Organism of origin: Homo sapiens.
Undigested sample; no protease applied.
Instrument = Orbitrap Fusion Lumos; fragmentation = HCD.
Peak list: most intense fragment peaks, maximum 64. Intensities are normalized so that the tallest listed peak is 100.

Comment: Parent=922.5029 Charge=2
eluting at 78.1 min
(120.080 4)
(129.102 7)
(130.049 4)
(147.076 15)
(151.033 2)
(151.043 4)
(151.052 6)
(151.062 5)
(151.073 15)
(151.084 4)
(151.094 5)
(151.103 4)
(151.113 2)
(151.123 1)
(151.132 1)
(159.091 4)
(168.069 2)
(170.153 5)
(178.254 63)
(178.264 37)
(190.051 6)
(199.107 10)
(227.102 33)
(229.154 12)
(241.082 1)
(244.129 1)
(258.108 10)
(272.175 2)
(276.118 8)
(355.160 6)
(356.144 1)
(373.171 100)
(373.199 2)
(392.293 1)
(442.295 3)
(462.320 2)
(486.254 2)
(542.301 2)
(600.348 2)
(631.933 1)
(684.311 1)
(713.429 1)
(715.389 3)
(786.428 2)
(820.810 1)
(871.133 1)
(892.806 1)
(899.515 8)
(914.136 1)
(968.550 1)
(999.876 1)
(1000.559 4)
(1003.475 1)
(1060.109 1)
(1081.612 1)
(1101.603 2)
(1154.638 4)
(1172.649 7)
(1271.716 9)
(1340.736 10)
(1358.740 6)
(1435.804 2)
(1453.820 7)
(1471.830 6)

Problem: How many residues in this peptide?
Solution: 16 amino acid residues.

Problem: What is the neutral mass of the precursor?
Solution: It comes to 1842.991 Da, via (m/z − 1.00728) × 2.

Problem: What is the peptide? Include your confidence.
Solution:
#1 WLKTWALTTAVSIPEQ	near certain, 99%

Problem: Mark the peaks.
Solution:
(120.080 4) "none"
(129.102 7) "none"
(130.049 4) "y_1-NH3"
(147.076 15) "y_1"
(151.033 2) "none"
(151.043 4) "none"
(151.052 6) "none"
(151.062 5) "none"
(151.073 15) "none"
(151.084 4) "none"
(151.094 5) "none"
(151.103 4) "none"
(151.113 2) "none"
(151.123 1) "none"
(151.132 1) "none"
(159.091 4) "immonium W"
(168.069 2) "none"
(170.153 5) "none"
(178.254 63) "none"
(178.264 37) "none"
(190.051 6) "none"
(199.107 10) "internal PE-CO"
(227.102 33) "internal PE"
(229.154 12) "none"
(241.082 1) "none"
(244.129 1) "none"
(258.108 10) "y_2-H2O"
(272.175 2) "a_2"
(276.118 8) "y_2"
(355.160 6) "y_3-H2O"
(356.144 1) "y_3-NH3"
(373.171 100) "y_3"
(373.199 2) "none"
(392.293 1) "none"
(442.295 3) "none"
(462.320 2) "none"
(486.254 2) "y_4"
(542.301 2) "b_9-H2O²⁺"
(600.348 2) "none"
(631.933 1) "none"
(684.311 1) "none"
(713.429 1) "none"
(715.389 3) "b_5"
(786.428 2) "b_6"
(820.810 1) "none"
(871.133 1) "none"
(892.806 1) "none"
(899.515 8) "b_7"
(914.136 1) "none"
(968.550 1) "none"
(999.876 1) "none"
(1000.559 4) "b_8"
(1003.475 1) "none"
(1060.109 1) "none"
(1081.612 1) "none"
(1101.603 2) "b_9"
(1154.638 4) "b_10-H2O"
(1172.649 7) "b_10"
(1271.716 9) "b_11"
(1340.736 10) "b_12-H2O"
(1358.740 6) "b_12"
(1435.804 2) "none"
(1453.820 7) "b_13-H2O"
(1471.830 6) "b_13"

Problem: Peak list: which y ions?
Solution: y1, y2, y3 and y4.